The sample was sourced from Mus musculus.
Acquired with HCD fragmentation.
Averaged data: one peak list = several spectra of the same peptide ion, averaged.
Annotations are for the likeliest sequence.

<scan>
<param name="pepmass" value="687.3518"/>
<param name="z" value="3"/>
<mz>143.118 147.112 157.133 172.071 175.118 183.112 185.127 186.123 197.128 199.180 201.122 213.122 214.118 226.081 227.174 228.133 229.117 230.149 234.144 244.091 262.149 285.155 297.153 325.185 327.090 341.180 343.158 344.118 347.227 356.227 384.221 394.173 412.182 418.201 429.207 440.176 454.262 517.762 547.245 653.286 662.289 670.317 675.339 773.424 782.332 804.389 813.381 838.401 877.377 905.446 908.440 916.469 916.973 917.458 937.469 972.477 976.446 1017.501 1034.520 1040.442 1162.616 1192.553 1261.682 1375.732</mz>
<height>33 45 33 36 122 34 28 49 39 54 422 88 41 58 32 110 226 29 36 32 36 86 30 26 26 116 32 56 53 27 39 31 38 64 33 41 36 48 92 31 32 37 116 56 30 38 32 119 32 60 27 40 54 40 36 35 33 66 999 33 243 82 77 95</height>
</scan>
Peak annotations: 175.118 [y1 +R] | 418.201 [y3 +NE] | 547.245 [y4 +E] | 675.339 [y5 +K] | 838.401 [y6 +Y] | 937.469 [y7 +V] | 1034.520 [y8 +P] | 517.762 [y8++] | 1162.616 [y9 +K] | 1261.682 [y10 +V] | 1375.732 [y11 +N] | 773.424 [y13++ +GI] | 916.469 [y16++ +NGD] | 229.117 [b2 +VE] | 343.158 [b3 +N] | 1017.501 [y8-NH3] | 972.477 [y17-NH3++] | 782.332 [b8-NH3] | 201.122 [a2] | 172.071 [internal-NG] | 186.123 [internal-NV-CO] | 197.128 [internal-PV] | 214.118 [internal-NV] | 226.081 [internal-EN-H2O] | 228.133 [internal-IN] | 244.091 [internal-EN] | 285.155 [internal-GIN] | 344.118 [internal-NGDG] | 384.221 [internal-GINV] | 916.973 [y16++ M+1]
Candidates:
#1 VENGDGINVKPVYKENER: confident
Modified residues: none
Elemental formula: C88H142N26O31
Intensity explained: 72%
Protein's organism: Mus musculus
Residues whose order the peaks leave open: V1-E2, G4-D5, G6-I7, N16-E17